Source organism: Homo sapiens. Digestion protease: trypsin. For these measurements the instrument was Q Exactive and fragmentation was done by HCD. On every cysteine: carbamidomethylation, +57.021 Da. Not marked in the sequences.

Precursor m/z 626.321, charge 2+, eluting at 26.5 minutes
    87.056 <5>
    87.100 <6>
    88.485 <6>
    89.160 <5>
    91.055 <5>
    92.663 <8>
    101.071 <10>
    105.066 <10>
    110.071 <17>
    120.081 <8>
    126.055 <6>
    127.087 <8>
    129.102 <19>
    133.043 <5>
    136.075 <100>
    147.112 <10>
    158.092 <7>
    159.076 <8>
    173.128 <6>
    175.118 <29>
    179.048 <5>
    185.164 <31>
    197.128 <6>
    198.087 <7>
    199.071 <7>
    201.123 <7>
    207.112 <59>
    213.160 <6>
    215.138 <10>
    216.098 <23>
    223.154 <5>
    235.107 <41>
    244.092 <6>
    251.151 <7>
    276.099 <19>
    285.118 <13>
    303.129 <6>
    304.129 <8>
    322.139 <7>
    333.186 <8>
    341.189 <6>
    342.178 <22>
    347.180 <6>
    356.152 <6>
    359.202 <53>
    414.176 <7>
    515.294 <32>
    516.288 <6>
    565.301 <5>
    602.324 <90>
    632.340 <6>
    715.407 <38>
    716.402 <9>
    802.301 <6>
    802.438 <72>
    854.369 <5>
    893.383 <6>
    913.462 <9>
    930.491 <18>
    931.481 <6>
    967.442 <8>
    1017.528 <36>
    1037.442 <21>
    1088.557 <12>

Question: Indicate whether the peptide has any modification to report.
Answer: Nope.

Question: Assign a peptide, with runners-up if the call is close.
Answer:
- YASQSISGVPSR (confidence 99%)

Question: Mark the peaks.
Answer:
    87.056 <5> [?]
    87.100 <6> [?]
    88.485 <6> [?]
    89.160 <5> [?]
    91.055 <5> [?]
    92.663 <8> [?]
    101.071 <10> [imm(Q)]
    105.066 <10> [?]
    110.071 <17> [?]
    120.081 <8> [?]
    126.055 <6> [?]
    127.087 <8> [?]
    129.102 <19> [?]
    133.043 <5> [?]
    136.075 <100> [imm(Y)]
    147.112 <10> [?]
    158.092 <7> [y1-NH3]
    159.076 <8> [AS internal]
    173.128 <6> [SI-CO internal]
    175.118 <29> [y1]
    179.048 <5> [?]
    185.164 <31> [?]
    197.128 <6> [VP internal]
    198.087 <7> [SQ-H2O internal]
    199.071 <7> [?]
    201.123 <7> [SI internal]
    207.112 <59> [a2]
    213.160 <6> [?]
    215.138 <10> [?]
    216.098 <23> [SQ internal]
    223.154 <5> [?]
    235.107 <41> [b2]
    244.092 <6> [?]
    251.151 <7> [?]
    276.099 <19> [?]
    285.118 <13> [SQS-H2O internal]
    303.129 <6> [SQS internal]
    304.129 <8> [b3-H2O]
    322.139 <7> [b3]
    333.186 <8> [?]
    341.189 <6> [y3-H2O]
    342.178 <22> [y3-NH3]
    347.180 <6> [?]
    356.152 <6> [?]
    359.202 <53> [y3]
    414.176 <7> [?]
    515.294 <32> [y5]
    516.288 <6> [?]
    565.301 <5> [?]
    602.324 <90> [y6]
    632.340 <6> [?]
    715.407 <38> [y7]
    716.402 <9> [?]
    802.301 <6> [?]
    802.438 <72> [y8]
    854.369 <5> [?]
    893.383 <6> [?]
    913.462 <9> [y9-NH3]
    930.491 <18> [y9]
    931.481 <6> [?]
    967.442 <8> [?]
    1017.528 <36> [y10]
    1037.442 <21> [?]
    1088.557 <12> [y11]